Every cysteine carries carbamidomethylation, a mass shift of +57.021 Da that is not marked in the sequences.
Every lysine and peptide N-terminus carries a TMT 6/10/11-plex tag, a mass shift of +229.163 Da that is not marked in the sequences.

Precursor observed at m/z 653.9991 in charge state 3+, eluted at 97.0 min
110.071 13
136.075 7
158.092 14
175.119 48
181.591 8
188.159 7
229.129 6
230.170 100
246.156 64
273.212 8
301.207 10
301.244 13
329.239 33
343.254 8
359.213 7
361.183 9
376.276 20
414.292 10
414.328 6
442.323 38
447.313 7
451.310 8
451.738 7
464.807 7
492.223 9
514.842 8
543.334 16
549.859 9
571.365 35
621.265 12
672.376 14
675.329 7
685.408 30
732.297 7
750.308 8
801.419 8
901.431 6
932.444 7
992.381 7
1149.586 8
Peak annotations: [(175.119, "y1 +R"), (675.329, "y5"), (451.738, "y7++ +AR"), (301.207, "b1 +A"), (414.292, "b2 +L"), (543.334, "b3 +E"), (672.376, "b4 +E"), (801.419, "b5 +E"), (158.092, "y1-NH3"), (273.212, "a1"), (230.170, "intact tag")]
Assignment: ALEEEQEAREELER
Estimated probability: 99%
PTMs: only the fixed ones
Elemental formula: C78[13C]4H135N22[15N]O32
Monoisotopic mass: 1958.9748 Da
Error: +0.3 ppm
Share of listed intensity explained: 37%
Observed mass: 1958.975 Da

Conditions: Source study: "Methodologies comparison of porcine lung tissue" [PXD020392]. Sample organism: Sus scrofa domesticus. Experimental condition: material: lung tissue; tmt mix: control and hydrogen sulfide inhalation lung samples; fraction: fraction 4. Digestion of the proteins employed trypsin. Recorded with HCD fragmentation (instrument: Orbitrap Fusion Lumos).